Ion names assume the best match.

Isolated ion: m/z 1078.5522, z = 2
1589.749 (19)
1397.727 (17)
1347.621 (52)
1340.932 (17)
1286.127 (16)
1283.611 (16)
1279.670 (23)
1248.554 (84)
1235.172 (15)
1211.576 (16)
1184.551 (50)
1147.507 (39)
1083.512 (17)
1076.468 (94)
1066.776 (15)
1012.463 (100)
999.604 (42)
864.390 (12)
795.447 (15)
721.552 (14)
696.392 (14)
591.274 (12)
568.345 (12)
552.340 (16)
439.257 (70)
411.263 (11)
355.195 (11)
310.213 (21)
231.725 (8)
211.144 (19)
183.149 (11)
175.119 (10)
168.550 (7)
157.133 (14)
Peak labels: 175.119: y1 +R; 864.390: y8; 1076.468: y10 +PD; 1147.507: y11 +A; 1248.554: y12 +T; 1347.621: y13 +V; 1589.749: y15 +EI; 355.195: b4; 696.392: b7 +LVE; 1012.463: y10-CH4SO; 1083.512: y11-CH4SO; 1184.551: y12-CH4SO; 310.213: internal PLV; 439.257: internal PLVE; 552.340: internal PLVEI
Assignment: SGIPLVEIVTAPDM(ox)SSPAEAR
Match probability: 90%
Monoisotopic mass: 2155.0831 Da; Precursor neutral mass: 2155.090 Da

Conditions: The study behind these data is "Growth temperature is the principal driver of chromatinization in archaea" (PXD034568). Anaerobic 10-day cultures pelleted; PreOmics iST kit lysis, sonication, Trypsin/LysC digestion; 100 µg loaded. Label-free DDA on Q Exactive with nano- or micro-flow C18 LC, positive mode, HCD top-12/top-10. The sample: organism: Methanomassiliicoccus luminyensis; strain: DSM 25720; material: cells; extract: whole cell extract; time: 10 days growth. For digestion, trypsin was used. The measurements used Q Exactive as the mass spectrometer and HCD for fragmentation.